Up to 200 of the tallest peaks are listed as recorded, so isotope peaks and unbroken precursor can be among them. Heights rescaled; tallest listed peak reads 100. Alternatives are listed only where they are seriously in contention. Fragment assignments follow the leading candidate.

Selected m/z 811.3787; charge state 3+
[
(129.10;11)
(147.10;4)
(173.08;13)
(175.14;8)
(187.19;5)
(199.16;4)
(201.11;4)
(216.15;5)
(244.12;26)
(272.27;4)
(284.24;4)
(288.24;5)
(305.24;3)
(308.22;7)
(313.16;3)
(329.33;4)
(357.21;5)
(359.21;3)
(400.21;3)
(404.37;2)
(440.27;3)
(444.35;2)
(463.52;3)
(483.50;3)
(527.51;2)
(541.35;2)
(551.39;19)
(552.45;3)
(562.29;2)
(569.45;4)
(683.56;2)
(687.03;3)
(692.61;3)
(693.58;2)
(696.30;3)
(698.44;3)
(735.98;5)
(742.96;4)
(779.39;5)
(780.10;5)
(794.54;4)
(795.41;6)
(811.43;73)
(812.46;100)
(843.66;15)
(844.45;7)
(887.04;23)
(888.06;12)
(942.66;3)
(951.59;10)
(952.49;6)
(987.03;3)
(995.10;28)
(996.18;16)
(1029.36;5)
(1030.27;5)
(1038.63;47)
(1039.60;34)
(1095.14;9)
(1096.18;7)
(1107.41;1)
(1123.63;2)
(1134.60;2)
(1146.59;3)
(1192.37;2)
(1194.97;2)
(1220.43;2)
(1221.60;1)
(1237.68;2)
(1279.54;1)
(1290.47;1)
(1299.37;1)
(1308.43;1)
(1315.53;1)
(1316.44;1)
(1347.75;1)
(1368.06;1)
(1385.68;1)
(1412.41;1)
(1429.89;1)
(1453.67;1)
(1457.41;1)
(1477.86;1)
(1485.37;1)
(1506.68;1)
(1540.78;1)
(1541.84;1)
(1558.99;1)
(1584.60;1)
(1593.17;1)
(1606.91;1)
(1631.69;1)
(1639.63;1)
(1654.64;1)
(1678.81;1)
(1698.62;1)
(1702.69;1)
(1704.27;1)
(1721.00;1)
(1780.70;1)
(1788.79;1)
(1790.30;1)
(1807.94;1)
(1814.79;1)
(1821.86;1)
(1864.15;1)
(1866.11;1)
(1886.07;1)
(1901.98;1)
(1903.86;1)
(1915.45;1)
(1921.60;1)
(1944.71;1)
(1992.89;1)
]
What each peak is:
1038.63 y20++
995.10 y19++
244.12 b3+
887.04 y17++
843.66 y16++
173.08 b2+
951.59 y18++
1095.14 y21++
175.14 y1+
216.15 a3+
288.24 y2+
779.39 y14++
735.98 y13++
357.21 b4+
692.61 y12++
400.21 y3-NH3+
683.56 y12-H2O++
444.35 b5+
Possible identities: {"DGALSSESGASSSSYSGESLRELR": "99%"}
Modifications: none
Chemical formula: C97H158N30O43
Mass error: +1.8 ppm
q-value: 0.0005
Protein: Coiled-coil domain-containing protein 177 (Ccdc177, Q3UHB8)
Organism: Mus musculus
Order not shown by the fragments: D1-G2, G9-A10, S13-E22

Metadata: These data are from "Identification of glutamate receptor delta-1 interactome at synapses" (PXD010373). The sample analysed here came from Mus musculus. The digesting enzyme was trypsin. Fragmentation: HCD; instrument: Orbitrap Fusion Lumos. Fragment tolerance: 0.5 m/z.